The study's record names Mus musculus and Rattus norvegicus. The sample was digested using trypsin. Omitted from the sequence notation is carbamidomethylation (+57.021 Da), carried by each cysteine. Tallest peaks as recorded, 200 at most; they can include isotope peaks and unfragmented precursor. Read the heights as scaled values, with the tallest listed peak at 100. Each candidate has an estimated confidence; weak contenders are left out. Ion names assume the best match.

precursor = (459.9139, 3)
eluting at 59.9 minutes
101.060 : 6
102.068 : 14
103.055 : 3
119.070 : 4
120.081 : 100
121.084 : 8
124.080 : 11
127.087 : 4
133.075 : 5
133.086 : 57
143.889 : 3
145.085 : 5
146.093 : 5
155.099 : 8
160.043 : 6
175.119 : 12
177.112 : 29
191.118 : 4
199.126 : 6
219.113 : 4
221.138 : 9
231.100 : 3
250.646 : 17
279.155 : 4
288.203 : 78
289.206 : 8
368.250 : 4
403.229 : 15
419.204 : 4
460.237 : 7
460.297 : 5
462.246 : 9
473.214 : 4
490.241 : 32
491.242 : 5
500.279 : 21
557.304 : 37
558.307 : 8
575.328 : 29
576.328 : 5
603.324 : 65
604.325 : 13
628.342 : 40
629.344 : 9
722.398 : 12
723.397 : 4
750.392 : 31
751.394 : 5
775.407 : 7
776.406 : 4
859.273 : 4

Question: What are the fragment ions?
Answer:
175.12  y1 +R
288.20  y2 +L
403.23  y3 +D
500.28  y4 +P
250.65  y4++
557.30  y5 +G
279.16  y5++
628.34  y6 +A
775.41  y7 +F
419.20  b3 +DRF
490.24  b4 +A
603.32  b5 +I
750.39  b6 +F
473.21  b4-NH3
462.25  a4
575.33  a5
722.40  a6
191.12  FA-CO internal
219.11  FA internal
120.08  F immonium
121.08  F immonium isotope
289.21  y2 isotope
491.24  b4 isotope
558.31  y5 isotope
576.33  a5 isotope
604.33  b5 isotope
629.34  y6 isotope
723.40  a6 isotope
751.39  b6 isotope
776.41  y7 isotope

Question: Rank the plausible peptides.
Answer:
  DRFAIFAGPDLR	high, 99%

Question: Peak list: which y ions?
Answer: y1, y2, y3, y4, y5, y6 and y7.

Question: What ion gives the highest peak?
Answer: mz=120.081; ion=F immonium; description=the immonium ion of phenylalanine

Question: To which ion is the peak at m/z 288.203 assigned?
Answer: The signal at m/z 288.203 corresponds to y2, namely the last 2 residues (LR), charge 1+.

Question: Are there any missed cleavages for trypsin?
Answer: Cleavage did not occur after R2; the total is 1.